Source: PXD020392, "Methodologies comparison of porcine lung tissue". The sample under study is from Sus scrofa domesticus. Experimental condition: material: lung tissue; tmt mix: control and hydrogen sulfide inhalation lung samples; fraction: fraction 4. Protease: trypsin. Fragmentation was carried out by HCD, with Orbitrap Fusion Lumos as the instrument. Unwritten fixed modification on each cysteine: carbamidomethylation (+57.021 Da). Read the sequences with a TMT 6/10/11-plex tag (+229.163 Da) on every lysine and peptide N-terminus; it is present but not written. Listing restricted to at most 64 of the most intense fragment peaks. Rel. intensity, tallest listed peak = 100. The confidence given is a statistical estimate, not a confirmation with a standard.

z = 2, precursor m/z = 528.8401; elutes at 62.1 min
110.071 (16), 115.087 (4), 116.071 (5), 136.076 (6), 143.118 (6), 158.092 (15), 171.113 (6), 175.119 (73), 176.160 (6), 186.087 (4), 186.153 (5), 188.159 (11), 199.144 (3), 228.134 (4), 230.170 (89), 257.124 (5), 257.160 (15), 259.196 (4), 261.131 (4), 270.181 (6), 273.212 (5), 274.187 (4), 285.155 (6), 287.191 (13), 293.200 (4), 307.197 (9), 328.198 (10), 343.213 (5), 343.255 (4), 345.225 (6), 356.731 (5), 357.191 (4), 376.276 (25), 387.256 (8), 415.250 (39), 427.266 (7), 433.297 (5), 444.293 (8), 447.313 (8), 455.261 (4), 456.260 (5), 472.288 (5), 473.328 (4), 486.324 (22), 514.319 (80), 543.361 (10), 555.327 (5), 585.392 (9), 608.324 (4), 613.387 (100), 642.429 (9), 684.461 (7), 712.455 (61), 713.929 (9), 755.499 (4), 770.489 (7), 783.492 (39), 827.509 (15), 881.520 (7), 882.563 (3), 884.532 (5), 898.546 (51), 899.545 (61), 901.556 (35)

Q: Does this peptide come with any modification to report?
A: Negative.

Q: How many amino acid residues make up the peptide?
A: Its length is 8 residues.

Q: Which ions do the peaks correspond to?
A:
143.118  internal-VA-CO
158.092  y1-NH3
171.113  internal-VA
175.119  y1
199.144  internal-VV
228.134  internal-QV
230.170  whole tag
257.160  y2-NH3
259.196  a1
270.181  internal-VVA
274.187  y2
287.191  b1
328.198  y3-NH3
345.225  y3
387.256  a2
415.250  b2
427.266  y4-NH3
444.293  y4
486.324  a3
514.319  b3
543.361  y5
585.392  a4
613.387  b4
642.429  y6
684.461  a5
712.455  b5
755.499  a6
770.489  y7
783.492  b6
882.563  b7

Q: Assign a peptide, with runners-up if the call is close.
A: GQVVVAVR
Match probability: 0.99

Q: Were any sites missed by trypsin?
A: None were missed.